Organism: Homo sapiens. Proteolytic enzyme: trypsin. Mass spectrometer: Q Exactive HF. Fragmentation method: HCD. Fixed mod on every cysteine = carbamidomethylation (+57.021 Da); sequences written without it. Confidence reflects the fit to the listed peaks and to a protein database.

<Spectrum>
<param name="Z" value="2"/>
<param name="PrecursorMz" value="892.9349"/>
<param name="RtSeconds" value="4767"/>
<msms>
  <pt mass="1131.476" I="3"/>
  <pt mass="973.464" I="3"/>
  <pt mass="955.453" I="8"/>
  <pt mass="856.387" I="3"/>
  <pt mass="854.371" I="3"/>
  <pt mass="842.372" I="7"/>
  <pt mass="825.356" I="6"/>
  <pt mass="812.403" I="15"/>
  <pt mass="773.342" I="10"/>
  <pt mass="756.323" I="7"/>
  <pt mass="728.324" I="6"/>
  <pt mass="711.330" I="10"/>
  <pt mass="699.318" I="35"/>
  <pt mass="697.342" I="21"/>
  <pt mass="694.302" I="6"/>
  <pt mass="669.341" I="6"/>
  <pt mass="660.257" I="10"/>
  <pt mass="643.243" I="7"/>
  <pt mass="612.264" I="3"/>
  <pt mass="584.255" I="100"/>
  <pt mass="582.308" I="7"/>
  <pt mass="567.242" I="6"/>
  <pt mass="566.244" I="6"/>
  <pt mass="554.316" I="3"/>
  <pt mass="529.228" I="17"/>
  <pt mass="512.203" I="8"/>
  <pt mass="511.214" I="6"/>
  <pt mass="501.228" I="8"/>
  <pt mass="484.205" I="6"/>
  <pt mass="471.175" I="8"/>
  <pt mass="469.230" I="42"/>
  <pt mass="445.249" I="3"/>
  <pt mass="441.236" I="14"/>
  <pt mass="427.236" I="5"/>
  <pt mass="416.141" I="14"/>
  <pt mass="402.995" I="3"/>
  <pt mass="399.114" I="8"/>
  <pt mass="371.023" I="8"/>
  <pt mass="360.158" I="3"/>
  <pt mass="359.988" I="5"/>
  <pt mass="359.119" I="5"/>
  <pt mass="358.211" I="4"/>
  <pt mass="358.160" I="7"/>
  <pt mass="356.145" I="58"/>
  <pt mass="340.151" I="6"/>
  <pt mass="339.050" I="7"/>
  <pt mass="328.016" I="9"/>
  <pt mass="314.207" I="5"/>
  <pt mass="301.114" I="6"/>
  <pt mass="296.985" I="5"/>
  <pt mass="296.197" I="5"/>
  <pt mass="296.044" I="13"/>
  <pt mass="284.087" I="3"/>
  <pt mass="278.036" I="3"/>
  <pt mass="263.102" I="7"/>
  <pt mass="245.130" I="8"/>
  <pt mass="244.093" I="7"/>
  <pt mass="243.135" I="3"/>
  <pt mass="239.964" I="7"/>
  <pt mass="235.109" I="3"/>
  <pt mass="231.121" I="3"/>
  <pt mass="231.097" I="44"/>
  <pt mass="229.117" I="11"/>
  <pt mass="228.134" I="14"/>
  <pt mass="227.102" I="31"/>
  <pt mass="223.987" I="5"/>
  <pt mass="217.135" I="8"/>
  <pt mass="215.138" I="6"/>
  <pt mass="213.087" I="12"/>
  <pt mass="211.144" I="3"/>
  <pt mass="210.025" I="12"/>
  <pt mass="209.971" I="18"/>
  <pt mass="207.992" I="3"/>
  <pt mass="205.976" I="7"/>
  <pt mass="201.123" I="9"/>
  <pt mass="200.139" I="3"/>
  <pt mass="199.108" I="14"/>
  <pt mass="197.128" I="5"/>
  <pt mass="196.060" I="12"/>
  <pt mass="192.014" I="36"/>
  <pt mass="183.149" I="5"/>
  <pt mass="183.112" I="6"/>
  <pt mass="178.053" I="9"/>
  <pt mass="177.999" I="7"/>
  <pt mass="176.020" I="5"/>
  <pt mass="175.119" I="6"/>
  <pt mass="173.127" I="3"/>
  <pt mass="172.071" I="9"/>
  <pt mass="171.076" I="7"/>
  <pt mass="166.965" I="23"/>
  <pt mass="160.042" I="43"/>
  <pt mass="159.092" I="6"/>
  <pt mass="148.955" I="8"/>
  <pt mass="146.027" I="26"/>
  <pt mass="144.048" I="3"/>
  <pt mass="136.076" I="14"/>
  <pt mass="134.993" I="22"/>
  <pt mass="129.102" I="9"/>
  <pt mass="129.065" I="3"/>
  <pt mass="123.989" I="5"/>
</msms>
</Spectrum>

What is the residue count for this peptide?
Number of residues: 16.

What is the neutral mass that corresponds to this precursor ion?
1783.855 Da, calculated as (m/z − 1.00728) × 2.

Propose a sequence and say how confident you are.
1) GNEDIMITVIPEEIDP	very strong

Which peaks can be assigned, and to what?
b2 = 172.071, y2-18 = 213.087, y2 = 231.097, b3-17 = 284.087, int. ITV-18 = 296.197, b3 = 301.114, int. ITV = 314.207, int. EDI-18 = 340.151, int. PEE = 356.145, int. EDI = 358.160, int. NED = 359.119, int. DIM = 360.158, b4-17 = 399.114, b4 = 416.141, int. MITV = 445.249, int. IPEE = 469.230, a5 = 501.228, b5-18 = 511.214, b5-17 = 512.203, b5 = 529.228, y5-18 = 584.255, b6-17 = 643.243, y6 = 699.318, b7-17 = 756.323, b7 = 773.342, y7 = 812.403, b8-18 = 856.387, b9-18 = 955.453, b9 = 973.464

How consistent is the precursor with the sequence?
Theoretical m/z = 892.9348, thus error = +0.1 ppm.